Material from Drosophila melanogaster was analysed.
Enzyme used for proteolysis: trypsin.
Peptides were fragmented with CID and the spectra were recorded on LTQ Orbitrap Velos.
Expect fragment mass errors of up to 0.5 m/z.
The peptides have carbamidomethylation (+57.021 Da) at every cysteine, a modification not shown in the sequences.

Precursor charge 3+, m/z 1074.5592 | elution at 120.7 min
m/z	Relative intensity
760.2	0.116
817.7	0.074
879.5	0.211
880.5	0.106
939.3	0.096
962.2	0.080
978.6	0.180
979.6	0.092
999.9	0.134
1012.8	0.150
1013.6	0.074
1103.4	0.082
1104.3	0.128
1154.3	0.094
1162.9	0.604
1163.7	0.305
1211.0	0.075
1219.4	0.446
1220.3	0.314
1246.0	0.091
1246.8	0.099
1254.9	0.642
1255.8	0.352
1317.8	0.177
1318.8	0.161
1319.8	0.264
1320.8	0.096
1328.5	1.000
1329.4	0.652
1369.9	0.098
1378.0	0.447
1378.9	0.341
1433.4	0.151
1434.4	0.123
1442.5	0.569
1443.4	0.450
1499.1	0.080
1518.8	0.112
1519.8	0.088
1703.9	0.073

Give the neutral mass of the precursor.
By the relation M = (m/z − 1.00728) × 3, M is 3220.656 Da.

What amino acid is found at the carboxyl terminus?
R = arginine.

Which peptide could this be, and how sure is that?
GPAIEVFALTQAFKDDSNPNKVNLSVGAYR (confident, 99%)

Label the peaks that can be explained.
760.2 = y14++, 817.7 = y15++, 879.5 = y8, 939.3 = y17++, 978.6 = y9, 979.6 = y9 13C, 999.9 = y27+++, 1012.8 = y18++, 1162.9 = y21++, 1219.4 = y22++, 1254.9 = y23++, 1317.8 = y12, 1318.8 = y12 13C, 1328.5 = y24++, 1369.9 = b26-H2O++, 1378.0 = y25++, 1433.4 = y26-H2O++, 1442.5 = y26++, 1499.1 = y27++, 1518.8 = y14, 1519.8 = y14 13C, 1703.9 = b16

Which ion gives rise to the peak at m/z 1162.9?
mz=1162.9; ion=y21++; description=the last 21 residues (TQAFKDDSNPNKVNLSVGAYR), charge 2+

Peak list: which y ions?
y8, y9, y12, y14, y15, y17, y18, y21, y22, y23, y24, y25, y26 and y27.

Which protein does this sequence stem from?
Aspartate aminotransferase, cytoplasmic (Got1, Q8IHB4), residues 42 to 71.